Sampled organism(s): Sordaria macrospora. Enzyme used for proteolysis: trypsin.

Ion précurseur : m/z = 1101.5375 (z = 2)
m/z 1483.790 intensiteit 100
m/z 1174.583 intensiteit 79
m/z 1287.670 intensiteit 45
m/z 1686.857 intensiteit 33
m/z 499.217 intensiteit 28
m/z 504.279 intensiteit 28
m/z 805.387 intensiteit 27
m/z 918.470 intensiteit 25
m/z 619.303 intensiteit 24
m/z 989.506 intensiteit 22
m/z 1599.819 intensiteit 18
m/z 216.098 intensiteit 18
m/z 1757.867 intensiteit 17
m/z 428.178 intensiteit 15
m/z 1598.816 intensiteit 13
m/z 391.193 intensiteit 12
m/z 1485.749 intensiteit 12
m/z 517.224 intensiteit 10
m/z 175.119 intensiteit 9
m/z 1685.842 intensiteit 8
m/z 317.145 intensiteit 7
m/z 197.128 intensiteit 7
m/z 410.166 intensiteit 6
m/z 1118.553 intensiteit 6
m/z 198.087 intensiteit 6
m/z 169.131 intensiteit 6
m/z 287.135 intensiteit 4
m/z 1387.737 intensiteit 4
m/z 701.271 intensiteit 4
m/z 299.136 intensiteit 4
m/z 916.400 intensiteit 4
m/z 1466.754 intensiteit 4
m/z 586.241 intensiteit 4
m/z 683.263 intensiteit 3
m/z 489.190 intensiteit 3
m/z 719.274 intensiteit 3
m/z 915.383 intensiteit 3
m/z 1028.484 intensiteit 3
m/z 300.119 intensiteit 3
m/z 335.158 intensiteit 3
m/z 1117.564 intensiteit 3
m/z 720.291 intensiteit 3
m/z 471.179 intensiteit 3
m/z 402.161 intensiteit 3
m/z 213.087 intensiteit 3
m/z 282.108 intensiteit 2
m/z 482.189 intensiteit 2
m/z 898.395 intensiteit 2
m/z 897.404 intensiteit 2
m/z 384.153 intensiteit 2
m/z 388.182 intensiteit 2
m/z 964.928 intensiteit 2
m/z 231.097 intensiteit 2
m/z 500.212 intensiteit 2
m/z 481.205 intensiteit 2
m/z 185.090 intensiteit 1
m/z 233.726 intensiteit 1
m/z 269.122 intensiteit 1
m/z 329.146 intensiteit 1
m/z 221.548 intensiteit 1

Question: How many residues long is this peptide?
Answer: Its length is 20 residues.

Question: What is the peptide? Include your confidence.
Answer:
* ETSQASDPVLGQALWDLSER | 99%

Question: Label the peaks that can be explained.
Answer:
175.12  y1
197.13  internal PV
198.09  internal SQ-H2O
213.09  b2-H2O
216.10  internal SQ
231.10  b2
287.14  y2-NH3
299.14  internal TSQ-H2O
300.12  b3-H2O
317.15  internal TSQ
388.18  internal TSQA
391.19  y3
402.16  internal QASD
428.18  b4-H2O
499.22  b5-H2O
504.28  y4
517.22  b5
586.24  b6-H2O
619.30  y5
701.27  b7-H2O
805.39  y6
918.47  y7
989.51  y8
1028.48  b10
1117.56  y9
1174.58  y10
1287.67  y11
1466.75  y13-NH3
1483.79  y13
1598.82  y14
1599.82  y14 iso1
1685.84  y15

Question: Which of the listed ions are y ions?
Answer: y1, y3, y4, y5, y6, y7, y8, y9, y10, y11, y13, y14 and y15.

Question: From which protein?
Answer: Uncharacterized protein (SMACR_03183, A0A8S8ZYU0), residues 297 to 316.